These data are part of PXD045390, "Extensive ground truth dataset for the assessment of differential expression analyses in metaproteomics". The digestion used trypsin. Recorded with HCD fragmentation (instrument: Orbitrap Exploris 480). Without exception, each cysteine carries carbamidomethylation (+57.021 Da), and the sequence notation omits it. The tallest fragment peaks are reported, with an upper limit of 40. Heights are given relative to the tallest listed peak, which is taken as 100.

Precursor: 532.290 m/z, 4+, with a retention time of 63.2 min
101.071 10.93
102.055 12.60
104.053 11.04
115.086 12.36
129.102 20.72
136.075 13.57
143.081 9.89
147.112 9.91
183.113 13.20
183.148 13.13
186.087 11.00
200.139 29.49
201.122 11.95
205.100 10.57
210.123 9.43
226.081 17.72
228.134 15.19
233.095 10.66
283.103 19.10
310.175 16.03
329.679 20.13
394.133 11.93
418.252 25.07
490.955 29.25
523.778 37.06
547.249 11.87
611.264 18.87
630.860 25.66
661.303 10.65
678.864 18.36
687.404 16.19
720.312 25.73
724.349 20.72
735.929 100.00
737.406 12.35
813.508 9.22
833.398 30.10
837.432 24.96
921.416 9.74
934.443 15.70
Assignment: ENGQQVPILVRPHPTVEGR
Confidence in the match: 60%
Precursor neutral mass: 2125.131 Da
Annotated peaks:
735.929: y13^2+
490.955: y13^3+
630.860: y11^2+
329.679: y6^2+
283.103: b3-18
226.081: b2-18
687.404: y12^2+
102.055: a1
101.071: Q immonium